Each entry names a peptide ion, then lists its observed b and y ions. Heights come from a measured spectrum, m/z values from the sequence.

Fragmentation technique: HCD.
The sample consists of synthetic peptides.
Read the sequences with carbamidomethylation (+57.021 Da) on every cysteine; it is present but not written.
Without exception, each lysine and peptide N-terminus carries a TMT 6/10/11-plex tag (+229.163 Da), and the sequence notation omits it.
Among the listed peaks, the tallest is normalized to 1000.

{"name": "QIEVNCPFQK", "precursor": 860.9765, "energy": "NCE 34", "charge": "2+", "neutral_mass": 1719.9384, "mzs": [358.229, 376.276, 454.747, 471.313, 504.334, 600.355, 651.403, 699.424, 748.456, 813.467, 908.486, 973.497, 1022.529, 1121.598, 1217.619, 1250.640, 1345.677, 1363.724], "intensities": [1000, 530, 10, 400, 260, 700, 60, 290, 590, 240, 190, 190, 220, 120, 40, 110, 40, 100], "annotation": ["b1", "y1", "y5^2", "b2", "y2", "b3", "y3", "b4", "y4", "b5", "y5", "b6", "y6", "y7", "b8", "y8", "b9", "y9"]}

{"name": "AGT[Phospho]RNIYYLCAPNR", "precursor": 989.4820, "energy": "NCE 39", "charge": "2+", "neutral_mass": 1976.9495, "mzs": [175.119, 289.162, 301.207, 358.229, 386.215, 457.252, 617.282, 720.364, 730.366, 893.430, 1056.493, 1169.577, 1283.620], "intensities": [1000, 50, 600, 270, 630, 380, 230, 170, 220, 300, 310, 190, 260], "annotation": ["y1", "y2", "b1", "b2", "y3", "y4", "y5", "y11^2", "y6", "y7", "y8", "y9", "y10"]}

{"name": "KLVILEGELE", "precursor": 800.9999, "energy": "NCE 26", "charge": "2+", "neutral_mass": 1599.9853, "mzs": [148.060, 261.145, 447.209, 513.378, 576.251, 577.899, 587.428, 606.410, 670.931, 689.335, 700.512, 727.473, 799.581, 912.665, 1025.749, 1154.791, 1211.813, 1340.855], "intensities": [20, 110, 10, 140, 20, 320, 20, 110, 1000, 30, 10, 720, 40, 50, 40, 30, 10, 40], "annotation": ["y1", "y2", "y4", "b5^2", "y5", "b6^2", "b1", "b7^2", "b8^2", "y6", "b2", "b9^2", "b3", "b4", "b5", "b6", "b7", "b8"]}

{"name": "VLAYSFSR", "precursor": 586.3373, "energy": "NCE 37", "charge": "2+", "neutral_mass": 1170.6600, "mzs": [175.119, 262.151, 329.239, 442.323, 513.360, 659.315, 676.423, 730.352, 763.455, 843.436, 910.524, 997.556], "intensities": [1000, 90, 590, 370, 610, 150, 510, 370, 590, 660, 110, 280], "annotation": ["y1", "y2", "b1", "b2", "b3", "y5", "b4", "y6", "b5", "y7", "b6", "b7"]}

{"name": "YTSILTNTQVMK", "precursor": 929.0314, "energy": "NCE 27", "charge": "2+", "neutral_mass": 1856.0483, "mzs": [376.276, 393.234, 494.281, 507.316, 581.313, 606.385, 694.397, 734.443, 807.481, 835.491, 908.529, 949.534, 1022.572, 1050.582, 1123.620, 1163.666, 1251.678, 1276.750, 1350.747, 1363.782, 1464.829, 1481.787], "intensities": [1000, 780, 510, 820, 500, 400, 970, 260, 920, 310, 480, 500, 170, 790, 110, 670, 160, 100, 200, 170, 270, 130], "annotation": ["y1", "b1", "b2", "y2", "b3", "y3", "b4", "y4", "b5", "y5", "b6", "y6", "b7", "y7", "b8", "y8", "b9", "y9", "b10", "y10", "y11", "b11"]}

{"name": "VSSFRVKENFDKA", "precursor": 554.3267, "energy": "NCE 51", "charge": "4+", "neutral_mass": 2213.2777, "mzs": [329.239, 403.740, 416.271, 447.313, 502.633, 503.303, 562.340, 589.998, 650.371, 655.379, 709.408, 823.451, 905.541, 952.494], "intensities": [570, 130, 530, 1000, 30, 700, 250, 80, 160, 30, 120, 80, 60, 90], "annotation": ["b1", "b5^2", "b2", "y2", "b9^3", "b3", "y3", "b11^3", "b4", "y7^2", "y4", "y5", "b6", "y6"]}

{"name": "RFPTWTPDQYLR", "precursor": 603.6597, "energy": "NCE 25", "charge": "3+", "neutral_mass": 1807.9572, "mzs": [175.119, 267.173, 288.203, 366.224, 396.206, 446.730, 459.263, 509.787, 579.325, 615.827, 679.856, 761.388, 791.405, 817.930, 892.452, 1018.567, 1078.532], "intensities": [300, 50, 50, 60, 320, 90, 80, 480, 570, 1000, 210, 240, 490, 380, 100, 80, 100], "annotation": ["y1", "b2^2", "y2", "b4^2", "y6^2", "y7^2", "b5^2", "b6^2", "y4", "b8^2", "b9^2", "b10^2", "y6", "b11^2", "y7", "b6", "y8"]}

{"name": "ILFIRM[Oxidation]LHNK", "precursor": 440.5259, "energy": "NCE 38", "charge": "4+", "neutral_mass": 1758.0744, "mzs": [314.192, 343.254, 376.276, 423.928, 436.800, 456.338, 461.943, 490.319, 510.317, 566.859, 603.407, 627.378, 635.389, 708.921, 716.491, 740.462], "intensities": [130, 310, 630, 20, 530, 370, 20, 1000, 230, 170, 530, 50, 40, 10, 50, 20], "annotation": ["y3^2", "b1", "y1", "b8^3", "b5^2", "b2", "b9^3", "y2", "b6^2", "b7^2", "b3", "y3", "b8^2", "y9^2", "b4", "y4"]}